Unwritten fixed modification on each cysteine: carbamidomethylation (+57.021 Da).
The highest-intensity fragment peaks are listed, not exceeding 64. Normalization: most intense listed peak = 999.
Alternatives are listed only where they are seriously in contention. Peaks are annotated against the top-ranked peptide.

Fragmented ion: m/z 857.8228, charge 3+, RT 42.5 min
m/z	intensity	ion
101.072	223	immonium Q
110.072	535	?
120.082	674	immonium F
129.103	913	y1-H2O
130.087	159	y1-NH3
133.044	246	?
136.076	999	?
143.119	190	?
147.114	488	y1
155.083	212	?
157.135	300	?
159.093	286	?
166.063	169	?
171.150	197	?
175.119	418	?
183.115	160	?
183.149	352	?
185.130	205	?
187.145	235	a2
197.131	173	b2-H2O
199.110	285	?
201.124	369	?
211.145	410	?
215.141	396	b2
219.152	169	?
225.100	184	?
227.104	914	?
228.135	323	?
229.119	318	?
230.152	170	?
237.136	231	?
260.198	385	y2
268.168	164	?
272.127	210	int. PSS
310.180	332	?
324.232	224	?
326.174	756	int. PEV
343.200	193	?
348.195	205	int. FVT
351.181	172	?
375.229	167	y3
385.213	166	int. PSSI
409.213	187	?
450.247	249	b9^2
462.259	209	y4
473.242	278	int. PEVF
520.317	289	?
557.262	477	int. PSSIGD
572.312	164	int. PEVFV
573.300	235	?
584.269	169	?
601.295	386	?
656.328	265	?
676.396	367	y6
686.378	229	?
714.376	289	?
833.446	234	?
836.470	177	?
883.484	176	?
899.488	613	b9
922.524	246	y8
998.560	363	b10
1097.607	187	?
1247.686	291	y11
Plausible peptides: {"LTKPSSIGDVVVQPEVFVTLSDLK": 0.90}
Modifications: none
Elemental formula: C117H195N27O37
Explained intensity: 42%
Bonds covered: 10 of 23
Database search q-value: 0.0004
Neutral mass: 2570.447 Da
Order not fixed by the main ion series: L1-T2, K3-D9, V11-Q13, P14-V16, F17-V18, T19-L20

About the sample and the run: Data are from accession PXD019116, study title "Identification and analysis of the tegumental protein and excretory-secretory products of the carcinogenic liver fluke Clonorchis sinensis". Species in the dataset: Rattus norvegicus and Clonorchis sinensis. The digestion used trypsin. Acquisition instrument: LTQ Orbitrap Elite.